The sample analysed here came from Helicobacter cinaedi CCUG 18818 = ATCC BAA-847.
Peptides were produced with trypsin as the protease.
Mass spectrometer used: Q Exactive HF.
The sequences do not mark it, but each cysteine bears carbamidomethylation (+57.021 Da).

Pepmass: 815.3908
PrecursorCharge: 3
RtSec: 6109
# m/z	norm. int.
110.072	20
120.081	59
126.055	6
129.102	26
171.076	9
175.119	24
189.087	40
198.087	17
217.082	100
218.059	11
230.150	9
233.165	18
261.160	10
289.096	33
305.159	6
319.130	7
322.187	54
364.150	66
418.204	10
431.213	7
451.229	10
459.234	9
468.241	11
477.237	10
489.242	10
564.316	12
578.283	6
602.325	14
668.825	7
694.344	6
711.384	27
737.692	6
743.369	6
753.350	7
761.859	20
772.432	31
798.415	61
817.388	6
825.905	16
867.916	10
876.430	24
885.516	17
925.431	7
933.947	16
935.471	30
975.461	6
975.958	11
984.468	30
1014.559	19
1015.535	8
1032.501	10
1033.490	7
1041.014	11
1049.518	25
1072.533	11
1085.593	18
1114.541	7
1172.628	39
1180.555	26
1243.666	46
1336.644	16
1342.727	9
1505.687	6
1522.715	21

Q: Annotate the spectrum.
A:
b2	217.082
b3	364.150
y6	798.415
immonium F	120.081
y2	322.187
a2	189.087
y7	935.471
y17(2+)	984.468
y5	711.384
y9	1180.555
y8	1049.518
y15(2+)	876.430
y1	175.119
y13	1522.715
immonium H	110.072
y13(2+)	761.859
internal FL-28	233.165
y11	1336.644
y16(2+)	933.947
y14(2+)	825.905
y4	564.316
y17-17(2+)	975.958
y18(2+)	1041.014
y7(2+)	468.241
y15-17(2+)	867.916
internal FL	261.160
y8-17	1032.501
y3	451.229
b4	477.237
y7-18(2+)	459.234
internal TK	230.150
y19(2+)	1114.541
y11(2+)	668.825
y16-17(2+)	925.431
y13-17(2+)	753.350
internal LTDT	431.213
y19(3+)	743.369
y14-17(2+)	817.388
y17-18(2+)	975.461
y18(3+)	694.344
y2-17	305.159
y13-17	1505.687
b5	578.283

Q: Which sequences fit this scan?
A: SEFLTDTKGEGVMNHSFLEFR - 99%
Apparently also in the isolation window: GCAVASAELGILAGADR, charge 2, m/z 815.91; its peaks: b2 218.059, b3 289.096, y4 418.204, y5 489.242, y6 602.325, y8 772.432, y9 885.516, y10 1014.559, y11 1085.593, y12 1172.628, y13 1243.666, y14 1342.727